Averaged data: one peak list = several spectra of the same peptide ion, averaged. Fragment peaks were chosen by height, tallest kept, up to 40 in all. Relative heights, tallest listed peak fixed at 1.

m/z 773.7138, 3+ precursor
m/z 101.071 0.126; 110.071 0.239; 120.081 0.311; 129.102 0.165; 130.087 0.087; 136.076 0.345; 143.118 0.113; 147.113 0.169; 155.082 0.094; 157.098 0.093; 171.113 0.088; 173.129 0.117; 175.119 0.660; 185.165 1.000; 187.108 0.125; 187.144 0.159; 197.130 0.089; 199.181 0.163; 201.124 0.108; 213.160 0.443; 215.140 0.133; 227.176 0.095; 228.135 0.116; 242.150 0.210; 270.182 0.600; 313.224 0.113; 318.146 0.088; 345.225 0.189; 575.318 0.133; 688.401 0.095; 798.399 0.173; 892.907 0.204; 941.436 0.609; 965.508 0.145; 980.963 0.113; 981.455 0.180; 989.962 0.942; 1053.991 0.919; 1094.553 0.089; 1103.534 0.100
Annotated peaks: 175.119: y1 +R; 345.225: y3 +AV; 575.318: y5 +TE; 688.401: y6 +L; 965.508: y9 +GGY; 1094.553: y10 +E; 892.907: y16^2; 941.436: y17^2 +P; 989.962: y18^2 +P; 1053.991: y20^2 +GA; 1103.534: y21^2 +V; 213.160: b2 +LV; 270.182: b3 +G; 980.963: y18-18^2; 981.455: y18-17^2; 185.165: a2; 129.102: internal VG-28; 143.118: internal AV-28; 155.082: internal PG; 157.098: internal VG; 171.113: internal AV; 187.144: internal LT-28; 197.130: internal LT-18; 215.140: internal LT; 228.135: internal VGA; 318.146: internal PGY; 136.076: imm(Y)
Hits:
- LVGAPPGYVGYEEGGYLTEAVR + a sodium ion in place of a proton (+21.982 Da) (site open), 0.99
Protein: Chaperone protein ClpB (clpB, P63284)
Organism: Escherichia coli

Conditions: Organism: Escherichia coli. Dissociation method: HCD.